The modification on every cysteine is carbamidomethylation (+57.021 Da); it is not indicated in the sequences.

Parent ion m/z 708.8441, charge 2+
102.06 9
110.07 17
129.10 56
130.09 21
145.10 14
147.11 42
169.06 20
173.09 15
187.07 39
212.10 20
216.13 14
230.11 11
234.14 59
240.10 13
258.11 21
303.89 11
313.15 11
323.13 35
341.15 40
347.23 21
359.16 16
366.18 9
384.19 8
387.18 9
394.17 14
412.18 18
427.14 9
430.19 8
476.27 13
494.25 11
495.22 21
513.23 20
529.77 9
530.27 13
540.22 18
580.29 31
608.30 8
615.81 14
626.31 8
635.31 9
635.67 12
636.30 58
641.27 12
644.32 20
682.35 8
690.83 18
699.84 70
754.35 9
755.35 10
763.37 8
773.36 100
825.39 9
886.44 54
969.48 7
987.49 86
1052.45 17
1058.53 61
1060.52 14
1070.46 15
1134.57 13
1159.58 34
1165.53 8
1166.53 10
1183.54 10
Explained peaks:
147.11: y1
234.14: y2
347.23: y3
476.27: y4
636.30: y5
773.36: y6
387.18: y6^2
886.44: y7
987.49: y8
494.25: y8^2
1058.53: y9
529.77: y9^2
1159.58: y10
580.29: y10^2
615.81: y11^2
187.07: b2
258.11: b3
359.16: b4
430.19: b5
644.32: b7
1070.46: b10
1183.54: b11
129.10: y1-18
130.09: y1-17
216.13: y2-18
755.35: y6-18
969.48: y8-18
635.31: y12-18^2
169.06: b2-18
240.10: b3-18
341.15: b4-18
412.18: b5-18
513.23: b6-18
626.31: b7-18
763.37: b8-18
1052.45: b10-18
1165.53: b11-18
102.06: a1
230.11: a3
699.84: p-18^2
145.10: int AT-28
173.09: int AT
427.14: int HCE
540.22: int LHCE
110.07: imm(H)
1166.53: b11-18 M+1
Hits: {"EGATATLHCELSK": 0.99}
Modified residues: only the fixed ones | Precursor error: +1.5 ppm | Stretches of unproven order: E1-G2

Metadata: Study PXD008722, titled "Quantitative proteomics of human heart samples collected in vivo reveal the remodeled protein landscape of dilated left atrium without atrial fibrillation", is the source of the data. Sample: Homo sapiens. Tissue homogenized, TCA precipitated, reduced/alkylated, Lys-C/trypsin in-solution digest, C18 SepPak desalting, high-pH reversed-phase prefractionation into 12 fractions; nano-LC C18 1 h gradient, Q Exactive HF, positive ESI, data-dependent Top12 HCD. Digest: trypsin. Tandem mass spectra were obtained by HCD.